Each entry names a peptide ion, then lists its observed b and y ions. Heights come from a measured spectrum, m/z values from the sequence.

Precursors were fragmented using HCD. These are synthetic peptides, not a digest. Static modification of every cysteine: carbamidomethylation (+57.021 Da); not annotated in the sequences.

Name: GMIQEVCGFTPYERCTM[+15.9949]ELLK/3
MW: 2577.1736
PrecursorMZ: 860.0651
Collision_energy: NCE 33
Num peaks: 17
147.113 588 y1
189.069 585 b2
260.197 629 y2
302.153 442 b3
373.281 197 y3
430.212 146 b4
502.324 96 y4
559.254 228 b5
728.352 449 y11^2
778.876 305 y12^2
852.410 154 y13^2
880.921 645 y14^2
960.936 999 y15^2
1010.470 545 y16^2
1074.992 422 y17^2
1139.021 257 y18^2
1455.697 215 y11

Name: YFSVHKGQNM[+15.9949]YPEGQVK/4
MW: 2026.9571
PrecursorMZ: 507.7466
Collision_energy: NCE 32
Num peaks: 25
147.113 55 y1
246.181 57 y2
311.139 124 b2
317.653 6 b5^2
329.182 240 y6^2
374.240 6 y3
398.171 59 b3
403.522 36 b10^3
410.714 6 y7^2
431.261 245 y4
474.240 26 b8^2
511.249 133 y13^3
531.262 61 b9^2
544.272 7 y14^3
560.304 189 y5
573.282 122 y15^3
604.779 88 b10^2
605.282 62 y10^2
634.298 22 b5
657.357 999 y6
686.311 26 b11^2
766.370 20 y13^2
819.415 6 b7
820.420 67 y7
947.473 5 b8

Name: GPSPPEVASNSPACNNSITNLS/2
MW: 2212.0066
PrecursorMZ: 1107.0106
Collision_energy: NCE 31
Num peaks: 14
155.081 160 b2
219.134 167 y2
242.114 207 b3
339.166 134 b4
434.225 151 y4
436.219 110 b5
565.262 526 b6
664.330 999 b7
735.367 915 b8
822.399 194 b9
936.442 295 b10
1023.474 710 b11
1190.547 248 y11
1191.564 324 b13

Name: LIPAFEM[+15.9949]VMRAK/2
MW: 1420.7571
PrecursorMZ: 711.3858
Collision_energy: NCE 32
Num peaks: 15
147.113 121 y1
218.150 27 y2
227.175 60 b2
374.251 30 y3
505.292 22 y4
514.257 81 y8^2
549.775 40 y9^2
598.302 999 y10^2
604.360 49 y5
654.844 21 y11^2
751.395 66 y6
880.438 68 y7
1027.506 101 y8
1098.543 61 y9
1195.596 197 y10

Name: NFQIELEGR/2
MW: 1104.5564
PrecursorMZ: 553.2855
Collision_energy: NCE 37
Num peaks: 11
175.119 116 y1
232.140 428 y2
262.119 196 b2
361.183 174 y3
390.177 301 b3
474.267 429 y4
503.261 12 b4
603.310 772 y5
716.394 999 y6
844.452 666 y7
991.521 28 y8

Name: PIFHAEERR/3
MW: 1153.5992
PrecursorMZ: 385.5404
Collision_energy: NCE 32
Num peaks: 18
166.114 41 y2^2
175.119 473 y1
211.144 120 b2
230.635 121 y3^2
295.156 7 y4^2
330.675 96 y5^2
331.220 115 y2
358.213 11 b3
399.204 550 y6^2
460.263 71 y3
472.738 999 y7^2
495.271 9 b4
529.281 519 y8^2
566.309 8 b5
589.305 54 y4
660.342 175 y5
695.351 8 b6
797.401 42 y6

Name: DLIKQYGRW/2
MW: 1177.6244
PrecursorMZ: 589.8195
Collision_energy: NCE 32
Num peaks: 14
205.097 147 y1
229.118 450 b2
342.202 66 b3
361.198 33 y2
418.220 136 y3
419.222 393 y6^2
475.764 143 y7^2
487.775 74 b8^2
532.306 72 y8^2
581.283 491 y4
598.356 54 b5
709.342 999 y5
837.437 975 y6
950.521 267 y7

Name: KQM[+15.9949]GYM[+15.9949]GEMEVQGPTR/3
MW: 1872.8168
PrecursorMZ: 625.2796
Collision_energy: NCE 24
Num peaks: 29
175.119 95 y1
257.161 32 b2
279.653 100 y5^2
312.644 34 b5^2
329.188 70 y6^2
373.219 141 y3
386.162 47 b6^2
404.196 53 b3
430.241 954 y4
459.229 37 y8^2
479.194 179 b8^2
544.714 96 b9^2
552.261 89 y10^2
558.299 999 y5
609.235 321 b10^2
624.281 169 b5
657.368 444 y6
658.770 122 b11^2
722.799 58 b12^2
751.310 47 b13^2
771.316 150 b6
786.410 308 y7
828.338 80 b7
917.451 320 y8
957.380 245 b8
1088.421 98 b9
1103.515 85 y10
1217.464 140 b10
1316.532 38 b11

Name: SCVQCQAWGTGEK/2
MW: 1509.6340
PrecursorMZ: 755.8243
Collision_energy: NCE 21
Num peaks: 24
147.113 103 y1
248.070 938 b2
276.155 40 y2
333.177 362 y3
347.138 652 b3
434.225 152 y4
475.197 403 b4
491.246 969 y5
582.759 233 y10^2
632.293 401 y11^2
635.228 259 b5
677.325 642 y6
712.308 101 y12^2
748.362 481 y7
763.286 159 b6
834.323 334 b7
876.421 372 y8
1020.403 366 b8
1036.452 999 y9
1077.424 59 b9
1164.510 935 y10
1178.472 133 b10
1263.579 609 y11
1364.536 52 b12